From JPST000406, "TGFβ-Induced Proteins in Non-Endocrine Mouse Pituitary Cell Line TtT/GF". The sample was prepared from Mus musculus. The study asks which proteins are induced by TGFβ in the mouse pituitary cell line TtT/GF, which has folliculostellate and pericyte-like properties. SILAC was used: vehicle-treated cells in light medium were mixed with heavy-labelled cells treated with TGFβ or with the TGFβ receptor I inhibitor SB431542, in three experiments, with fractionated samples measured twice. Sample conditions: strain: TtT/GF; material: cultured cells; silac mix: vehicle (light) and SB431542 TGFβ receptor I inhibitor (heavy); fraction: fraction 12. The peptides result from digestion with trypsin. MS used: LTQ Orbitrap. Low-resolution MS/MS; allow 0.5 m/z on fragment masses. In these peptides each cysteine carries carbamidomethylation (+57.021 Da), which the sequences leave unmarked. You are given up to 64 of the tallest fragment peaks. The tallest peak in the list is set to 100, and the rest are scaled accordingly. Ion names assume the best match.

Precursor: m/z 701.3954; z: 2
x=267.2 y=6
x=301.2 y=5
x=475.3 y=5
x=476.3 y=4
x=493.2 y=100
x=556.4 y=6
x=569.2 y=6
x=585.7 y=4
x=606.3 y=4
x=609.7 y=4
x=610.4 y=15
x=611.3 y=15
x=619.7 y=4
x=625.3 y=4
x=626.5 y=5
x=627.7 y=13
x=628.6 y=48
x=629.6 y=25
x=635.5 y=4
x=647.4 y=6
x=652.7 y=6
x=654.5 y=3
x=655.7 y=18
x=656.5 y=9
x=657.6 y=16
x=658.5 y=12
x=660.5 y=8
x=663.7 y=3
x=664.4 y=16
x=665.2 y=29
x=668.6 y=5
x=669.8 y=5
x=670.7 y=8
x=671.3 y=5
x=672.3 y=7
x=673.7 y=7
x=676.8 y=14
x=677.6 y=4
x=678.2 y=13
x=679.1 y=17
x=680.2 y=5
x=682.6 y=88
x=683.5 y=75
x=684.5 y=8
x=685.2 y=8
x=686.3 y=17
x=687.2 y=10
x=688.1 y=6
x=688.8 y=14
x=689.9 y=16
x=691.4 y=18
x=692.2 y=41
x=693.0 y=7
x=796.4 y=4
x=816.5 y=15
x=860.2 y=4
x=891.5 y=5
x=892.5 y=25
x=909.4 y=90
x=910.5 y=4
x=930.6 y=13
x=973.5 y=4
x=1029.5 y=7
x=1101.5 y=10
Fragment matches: 267.2 y2 | 493.2 y4 | 606.3 y5 | 816.5 y7 | 930.6 y8 | 796.4 b8 | 909.4 b9 | 475.3 y4-H2O | 569.2 b6-NH3 | 891.5 b9-H2O | 892.5 b9-NH3 | 692.2 precursor-H2O^2 | 910.5 b9 iso1
Proposed peptide: GPAFVNPLIPENK(+6), 0.98
Elemental formula: C59[13C]6H102N16O18
Precursor mass error: +0.2 ppm
Explained intensity: 32%
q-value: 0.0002
Source protein: Acyl-coenzyme A thioesterase 9, mitochondrial (Acot9, Q9R0X4)
Position in protein: 212-224
Taxon: Mus musculus
Stretches of unproven order: G1-V5, P7-L8, P10-E11, N12-K13